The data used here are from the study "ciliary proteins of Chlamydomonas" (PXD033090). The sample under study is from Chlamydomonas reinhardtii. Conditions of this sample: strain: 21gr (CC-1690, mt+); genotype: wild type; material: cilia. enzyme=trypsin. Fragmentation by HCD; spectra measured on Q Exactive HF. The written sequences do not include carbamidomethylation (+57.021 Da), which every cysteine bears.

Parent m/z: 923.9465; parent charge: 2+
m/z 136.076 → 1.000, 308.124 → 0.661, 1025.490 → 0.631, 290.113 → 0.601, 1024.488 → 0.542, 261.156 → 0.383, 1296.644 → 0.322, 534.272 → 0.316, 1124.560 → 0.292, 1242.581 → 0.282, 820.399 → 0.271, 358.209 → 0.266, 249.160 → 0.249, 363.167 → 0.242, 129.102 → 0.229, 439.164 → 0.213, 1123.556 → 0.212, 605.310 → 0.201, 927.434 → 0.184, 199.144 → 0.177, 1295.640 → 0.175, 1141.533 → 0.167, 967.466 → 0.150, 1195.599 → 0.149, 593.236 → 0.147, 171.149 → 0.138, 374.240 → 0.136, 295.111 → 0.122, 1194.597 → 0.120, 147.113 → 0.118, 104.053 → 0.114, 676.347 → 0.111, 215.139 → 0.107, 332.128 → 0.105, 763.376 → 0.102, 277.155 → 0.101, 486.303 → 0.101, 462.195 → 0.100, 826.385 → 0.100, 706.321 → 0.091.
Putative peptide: GSYMITAVGFGSAACINK
Confidence: 99%
Alternatives: none found
Formula: C80H127N21O25S2 | Calculated monoisotopic mass: 1845.8753 Da | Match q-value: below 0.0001 | From protein: Fungal lipase-type domain-containing protein (CHLRE_09g390615v5, A0A2K3DE56) | Taxon: Chlamydomonas reinhardtii | Precursor neutral mass: 1845.878 Da
What each peak is: Imm-M = 104.053 | y1-H2O = 129.102 | Imm-Y = 136.076 | y1 = 147.113 | internal IT = 215.139 | y2 = 261.156 | b3-H2O = 290.113 | internal YM = 295.111 | b3 = 308.124 | internal FGSA = 363.167 | y3 = 374.240 | b4 = 439.164 | y4 = 534.272 | y5 = 605.310 | y6 = 676.347 | b7-H2O = 706.321 | y7 = 763.376 | y8 = 820.399 | y9 = 967.466 | y10 = 1024.488 | y10 iso1 = 1025.490 | y11 = 1123.556 | y11 iso1 = 1124.560 | y12 = 1194.597 | y12 iso1 = 1195.599 | b13 = 1242.581 | y13 = 1295.640